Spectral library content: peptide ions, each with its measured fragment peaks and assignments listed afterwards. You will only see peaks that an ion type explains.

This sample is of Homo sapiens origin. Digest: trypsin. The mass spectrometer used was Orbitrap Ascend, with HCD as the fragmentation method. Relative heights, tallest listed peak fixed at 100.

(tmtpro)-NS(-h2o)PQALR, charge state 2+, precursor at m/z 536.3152
(158.092 21%) [y1-NH3]; (175.118 100%) [y1]; (271.176 12%) [y2-NH3]; (288.202 9%) [y2];
(305.214 11%) [cleaved tag]; (342.213 12%) [y3-NH3]; (419.257 10%) [b1]; (488.279 14%) [b2];
(527.309 17%) [precursor-H2O(2+)]; (527.802 9%) [precursor-NH3(2+)]; (584.349 19%) [y5]; (585.331 17%) [b3];
(713.391 24%) [b4]; (756.431 12%) [a5]; (784.426 61%) [b5]; (869.517 10%) [a6];
(897.515 32%) [b6]
Assignment confidence: very likely

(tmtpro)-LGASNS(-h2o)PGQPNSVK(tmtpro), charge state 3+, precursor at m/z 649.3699
(139.086 8%) [internal S(-h2o)P-CO]; (155.081 5%) [internal PG]; (167.081 18%) [internal S(-h2o)P]; (184.072 4%) [internal NS(-h2o)];
(184.108 6%) [internal PN-CO]; (202.082 4%) [internal SN]; (212.103 17%) [internal PN]; (224.103 14%) [internal S(-h2o)PG];
(281.124 8%) [internal NS(-h2o)P]; (283.140 27%) [internal PGQ]; (299.134 10%) [internal PNS]; (305.213 6%) [cleaved tag];
(352.161 12%) [internal S(-h2o)PGQ]; (380.192 4%) [internal PGQP]; (390.304 4%) [a1]; (415.756 4%) [y5-H2O(2+)];
(416.247 4%) [y5-NH3(2+)]; (418.298 15%) [b1]; (424.761 22%) [y5(2+)]; (451.320 78%) [y1];
(475.319 12%) [b2]; (479.786 8%) [y6-H2O(2+)]; (518.361 5%) [a3]; (546.357 25%) [b3];
(550.388 24%) [y2]; (557.313 6%) [y8-NH3(2+)]; (565.828 6%) [y8(2+)]; (600.340 5%) [y9(2+)];
(633.389 20%) [b4]; (637.420 38%) [y3]; (729.423 4%) [b5-H2O]; (734.436 5%) [y4-NH3];
(747.431 54%) [b5]; (751.463 20%) [y4]; (798.442 17%) [b6-H2O]; (816.453 42%) [b6];
(830.506 4%) [y5-H2O]; (831.490 10%) [y5-NH3]; (848.515 100%) [y5]; (959.546 5%) [y6-NH3];
(970.526 10%) [b8]; (1070.589 7%) [a9]; (1098.584 28%) [b9]
Assignment confidence: very likely